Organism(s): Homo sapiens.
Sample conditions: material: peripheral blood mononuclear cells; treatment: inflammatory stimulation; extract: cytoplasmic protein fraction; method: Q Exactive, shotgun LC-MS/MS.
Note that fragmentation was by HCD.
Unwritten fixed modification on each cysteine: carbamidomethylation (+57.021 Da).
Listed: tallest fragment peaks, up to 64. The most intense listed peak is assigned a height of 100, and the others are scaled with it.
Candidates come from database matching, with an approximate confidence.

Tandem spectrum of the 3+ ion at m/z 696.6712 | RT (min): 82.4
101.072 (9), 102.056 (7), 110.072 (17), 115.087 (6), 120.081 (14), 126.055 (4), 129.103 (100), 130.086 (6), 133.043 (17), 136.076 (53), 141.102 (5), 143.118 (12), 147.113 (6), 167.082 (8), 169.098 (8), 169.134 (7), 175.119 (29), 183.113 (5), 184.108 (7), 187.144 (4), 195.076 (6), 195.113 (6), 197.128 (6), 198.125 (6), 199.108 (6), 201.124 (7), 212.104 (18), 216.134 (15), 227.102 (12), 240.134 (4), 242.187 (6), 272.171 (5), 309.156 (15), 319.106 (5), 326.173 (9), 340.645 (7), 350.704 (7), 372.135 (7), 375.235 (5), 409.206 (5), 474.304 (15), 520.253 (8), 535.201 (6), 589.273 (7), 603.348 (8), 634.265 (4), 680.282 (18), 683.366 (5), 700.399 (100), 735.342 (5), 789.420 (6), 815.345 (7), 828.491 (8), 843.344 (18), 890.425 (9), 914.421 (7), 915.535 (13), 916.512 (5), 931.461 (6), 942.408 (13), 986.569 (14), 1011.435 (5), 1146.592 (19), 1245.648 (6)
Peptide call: PPNPNCYVCASKPEVTVR
Reliability: high, 99%
Could also be: -
Modifications: only the fixed ones
Molecular formula: C89H142N26O28S2
Intensity explained: 65%
Cleavages seen: 14 of 17
Taxon: Homo sapiens
Neutral mass: 2086.992 Da
Peak annotations: 102.056 = immonium E | 133.043 = immonium C(cam) | 136.076 = immonium Y | 175.119 = y1 | 183.113 = internal-VT-H2O | 184.108 = internal-PN-CO | 195.113 = b2 | 198.125 = internal-SK-H2O | 199.108 = internal-PE-CO | 201.124 = internal-VT | 212.104 = internal-PN | 216.134 = internal-SK | 227.102 = internal-PE | 309.156 = b3 | 319.106 = internal-CAS | 326.173 = internal-PEV | 350.704 = y6²⁺ | 372.135 = internal-PNC | 375.235 = y3 | 474.304 = y4 | 520.253 = b5 | 535.201 = internal-PNCY | 603.348 = y5 | 634.265 = internal-PNCYV | 680.282 = b6 | 683.366 = y6-NH3 | 700.399 = y6 | 815.345 = a7 | 828.491 = y7 | 843.344 = b7 | 890.425 = y15²⁺ | 914.421 = a8 | 915.535 = y8 | 942.408 = b8 | 986.569 = y9 | 1146.592 = y10 | 1245.648 = y11